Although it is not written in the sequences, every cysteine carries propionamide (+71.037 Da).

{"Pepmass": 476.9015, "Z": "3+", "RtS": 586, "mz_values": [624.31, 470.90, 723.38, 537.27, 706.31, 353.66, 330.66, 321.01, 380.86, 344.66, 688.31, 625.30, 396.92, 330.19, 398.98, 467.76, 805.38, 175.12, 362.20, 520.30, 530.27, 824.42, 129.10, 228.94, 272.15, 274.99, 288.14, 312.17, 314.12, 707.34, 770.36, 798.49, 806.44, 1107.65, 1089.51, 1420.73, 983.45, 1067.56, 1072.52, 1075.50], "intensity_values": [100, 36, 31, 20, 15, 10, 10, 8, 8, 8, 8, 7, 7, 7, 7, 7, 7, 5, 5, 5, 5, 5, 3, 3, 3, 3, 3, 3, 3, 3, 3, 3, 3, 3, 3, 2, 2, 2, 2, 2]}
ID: KGGSM(+15.99)QTVSSQFR
Posterior probability: 90%
Alternatives: n/a
Modified residues: oxidation on M5; Calculated mass: 1427.6827 Da; Share of listed intensity explained: 69%; Cleavages seen: 5 of 12; Precursor neutral mass: 1427.683 Da
Ion assignments:
* 175.12 = y1
* 537.27 = y4
* 624.31 = y5
* 723.38 = y6
* 362.20 = y6(2+)
* 824.42 = y7
* 706.31 = b7
* 353.66 = b7(2+)
* 805.38 = b8
* 312.17 = b4-H2O
* 688.31 = b7-H2O
* 344.66 = b7-H2O(2+)
* 1089.51 = b11-H2O
* 470.90 = precursor-H2O(3+)

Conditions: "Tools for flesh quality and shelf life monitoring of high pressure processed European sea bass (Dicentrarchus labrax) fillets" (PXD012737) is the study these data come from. This sample is of Dicentrarchus labrax origin. Recorded for this sample: run type: pooled QC. Proteins were subjected to digestion with trypsin. Measured on TripleTOF 5600.